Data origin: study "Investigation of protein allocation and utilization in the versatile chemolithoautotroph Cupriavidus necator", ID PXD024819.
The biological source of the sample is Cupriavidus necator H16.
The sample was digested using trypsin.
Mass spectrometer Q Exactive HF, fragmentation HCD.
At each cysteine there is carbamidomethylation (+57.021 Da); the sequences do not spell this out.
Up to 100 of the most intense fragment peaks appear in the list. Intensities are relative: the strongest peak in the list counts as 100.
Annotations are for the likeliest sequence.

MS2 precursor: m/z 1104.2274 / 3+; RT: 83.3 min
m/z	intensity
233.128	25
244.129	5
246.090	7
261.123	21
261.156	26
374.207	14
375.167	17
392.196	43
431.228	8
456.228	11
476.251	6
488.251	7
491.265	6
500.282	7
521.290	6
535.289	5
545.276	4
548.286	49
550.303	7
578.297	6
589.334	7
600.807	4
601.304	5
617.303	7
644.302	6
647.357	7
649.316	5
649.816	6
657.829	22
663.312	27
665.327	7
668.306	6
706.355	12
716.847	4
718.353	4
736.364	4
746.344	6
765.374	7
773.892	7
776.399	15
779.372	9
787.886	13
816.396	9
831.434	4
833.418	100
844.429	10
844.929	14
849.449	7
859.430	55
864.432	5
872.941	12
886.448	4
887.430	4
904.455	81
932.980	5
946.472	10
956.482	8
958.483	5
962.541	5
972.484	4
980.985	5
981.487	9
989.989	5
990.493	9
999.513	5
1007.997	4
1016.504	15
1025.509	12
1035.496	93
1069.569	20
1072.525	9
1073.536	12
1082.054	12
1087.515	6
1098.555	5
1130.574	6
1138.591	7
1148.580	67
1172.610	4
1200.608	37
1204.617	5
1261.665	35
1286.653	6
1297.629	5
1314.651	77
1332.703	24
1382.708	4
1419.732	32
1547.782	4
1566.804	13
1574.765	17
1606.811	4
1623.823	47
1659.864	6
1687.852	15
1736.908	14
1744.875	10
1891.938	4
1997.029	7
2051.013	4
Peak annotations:
internal PY-CO	233.128
y2-NH3	244.129
internal MN	246.090
internal PY	261.123
y2	261.156
internal PYL	374.207
y3-NH3	375.167
y3	392.196
internal PYLG	431.228
internal PLMN	456.228
internal NPYL	488.251
y4	491.265
b4	500.282
b9++	535.289
y5	548.286
internal PYLGF	578.297
b10++	600.807
b10++ isotope	601.304
b5	647.357
b11-NH3++	649.316
b11-NH3++ isotope	649.816
b11++	657.829
y6	663.312
internal PYLGFS	665.327
internal PDPLMN	668.306
b12++	706.355
y7	776.399
b13-NH3++	779.372
b13++	787.886
y8-NH3	816.396
a7	831.434
y8	833.418
b14++	844.429
b14++ isotope	844.929
b7	859.430
b15-NH3++	864.432
b15++	872.941
y9-H2O	886.448
y9-NH3	887.430
y9	904.455
b16++	946.472
b8	956.482
b17-H2O++	980.985
b17-H2O++ isotope	981.487
b17++	989.989
y19-NH3++	990.493
b18-H2O++	1016.504
b18++	1025.509
y10	1035.496
b9	1069.569
b19-NH3++	1073.536
b19++	1082.054
p-NH3+++	1098.555
y11-H2O	1130.574
b20++	1138.591
y11	1148.580
a10	1172.610
b10	1200.608
y12	1261.665
a11	1286.653
b11-NH3	1297.629
b11	1314.651
y13	1332.703
y14	1419.732
y15	1566.804
b13	1574.765
y16-NH3	1606.811
y16	1623.823
a14	1659.864
b14	1687.852
y17	1736.908
b15	1744.875
b16	1891.938
y19	1997.029
Match: IETRFPDPLMNPYLGFSALLMAGLDGVMNK
Certainty: 99%
Chemical formula: C150H236N36O42S3
Precursor mass error: +0.1 ppm
Explained intensity: 90%
Bond coverage: 24 of 29
Protein match: Glutamine synthetase (glnA1, Q0K990)
Residues: 359-388
Taxon: Cupriavidus necator